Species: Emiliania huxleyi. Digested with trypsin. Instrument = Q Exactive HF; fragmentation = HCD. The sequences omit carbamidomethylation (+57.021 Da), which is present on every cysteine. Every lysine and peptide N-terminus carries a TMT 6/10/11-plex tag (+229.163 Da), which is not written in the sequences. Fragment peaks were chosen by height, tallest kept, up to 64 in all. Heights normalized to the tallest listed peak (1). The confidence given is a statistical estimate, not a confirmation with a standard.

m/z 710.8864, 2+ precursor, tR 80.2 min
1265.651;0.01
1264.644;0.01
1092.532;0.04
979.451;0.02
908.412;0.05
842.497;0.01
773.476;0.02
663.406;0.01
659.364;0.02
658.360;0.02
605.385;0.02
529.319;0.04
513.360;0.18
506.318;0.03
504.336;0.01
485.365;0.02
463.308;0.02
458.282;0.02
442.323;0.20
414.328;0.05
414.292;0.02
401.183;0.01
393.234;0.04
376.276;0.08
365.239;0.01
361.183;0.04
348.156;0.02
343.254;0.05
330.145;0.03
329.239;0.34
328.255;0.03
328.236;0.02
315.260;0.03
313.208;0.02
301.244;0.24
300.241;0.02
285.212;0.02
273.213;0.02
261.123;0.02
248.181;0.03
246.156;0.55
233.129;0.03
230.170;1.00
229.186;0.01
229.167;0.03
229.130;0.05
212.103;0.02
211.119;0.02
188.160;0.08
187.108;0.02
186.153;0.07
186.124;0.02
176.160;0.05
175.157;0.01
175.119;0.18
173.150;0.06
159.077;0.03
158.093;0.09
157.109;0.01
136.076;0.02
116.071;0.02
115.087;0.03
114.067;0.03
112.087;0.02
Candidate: VIAPYSAEDAR
Reliability: 0.99
PTMs: only the fixed ones | Calculated monoisotopic mass: 1419.7561 Da | Precursor mass error: +1.5 ppm | Backbone bonds with an ion: 7 of 10 | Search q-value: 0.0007 | Observed mass: 1419.758 Da | Residues whose order the peaks leave open: P4-Y5, S6-E8
Fragment annotation:
1265.651;0.01 ?
1264.644;0.01 ?
1092.532;0.04 y10
979.451;0.02 y9
908.412;0.05 y8
842.497;0.01 b6-18
773.476;0.02 b5
663.406;0.01 ?
659.364;0.02 ?
658.360;0.02 ?
605.385;0.02 ?
529.319;0.04 ?
513.360;0.18 b3
506.318;0.03 ?
504.336;0.01 ?
485.365;0.02 a3
463.308;0.02 ?
458.282;0.02 ?
442.323;0.20 b2
414.328;0.05 a2
414.292;0.02 ?
401.183;0.01 ?
393.234;0.04 ?
376.276;0.08 ?
365.239;0.01 ?
361.183;0.04 y3
348.156;0.02 int. PYS
343.254;0.05 ?
330.145;0.03 int. PYS-18
329.239;0.34 b1
328.255;0.03 ?
328.236;0.02 ?
315.260;0.03 ?
313.208;0.02 ?
301.244;0.24 a1
300.241;0.02 ?
285.212;0.02 ?
273.213;0.02 ?
261.123;0.02 int. PY
248.181;0.03 ?
246.156;0.55 y2
233.129;0.03 int. PY-28
230.170;1.00 intact tag
229.186;0.01 ?
229.167;0.03 ?
229.130;0.05 y2-17
212.103;0.02 ?
211.119;0.02 ?
188.160;0.08 ?
187.108;0.02 ?
186.153;0.07 ?
186.124;0.02 ?
176.160;0.05 ?
175.157;0.01 ?
175.119;0.18 y1
173.150;0.06 ?
159.077;0.03 int. SA
158.093;0.09 y1-17
157.109;0.01 y1-18
136.076;0.02 Imm-Y
116.071;0.02 ?
115.087;0.03 ?
114.067;0.03 ?
112.087;0.02 Imm-R-17